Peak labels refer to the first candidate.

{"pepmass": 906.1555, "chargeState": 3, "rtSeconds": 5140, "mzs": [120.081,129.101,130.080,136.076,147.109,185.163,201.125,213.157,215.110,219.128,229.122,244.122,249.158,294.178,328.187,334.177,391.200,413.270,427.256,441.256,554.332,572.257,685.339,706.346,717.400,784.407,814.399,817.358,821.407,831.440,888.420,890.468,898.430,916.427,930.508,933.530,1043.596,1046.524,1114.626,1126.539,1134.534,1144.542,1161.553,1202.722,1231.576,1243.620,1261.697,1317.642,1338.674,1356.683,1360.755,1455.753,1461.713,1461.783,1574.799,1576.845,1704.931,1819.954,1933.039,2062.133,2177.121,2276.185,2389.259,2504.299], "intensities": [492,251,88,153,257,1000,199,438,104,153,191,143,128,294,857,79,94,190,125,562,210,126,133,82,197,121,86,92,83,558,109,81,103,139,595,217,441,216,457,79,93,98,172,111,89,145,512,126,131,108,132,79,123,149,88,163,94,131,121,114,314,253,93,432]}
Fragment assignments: y2 294.18; y3 441.26; y4 554.33; y5 717.40; y6 831.44; y7 930.51; y8 1043.60; y9 1114.63; y10 1261.70; y11 1360.76; y13 1576.85; y14 1704.93; y15 1819.95; y16 1933.04; y18 2177.12; y20 2389.26; y21 2504.30; b2 213.16; b3 328.19; b7 784.41; b12 1356.68; b13 1455.75; b20 2276.19; y1-H2O 129.10; y6-NH3 814.40; b12-H2O 1338.67; a2 185.16; TV internal 201.13; VDLV internal 427.26; F immonium 120.08; Y immonium 136.08
Leading candidate: IVDLVDELDKDTVFALVNYIFFK, probability 99%
Chemical formula: C130H198N26O37; Monoisotopic mass: 2715.4411 Da; Backbone bonds with an ion: 17 of 22; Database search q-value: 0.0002; Neutral mass: 2715.445 Da; Stretches of unproven order: I1-V2, L4-V5, D6-E7, D11-T12, F22-K23

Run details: Proteolytic enzyme: trypsin.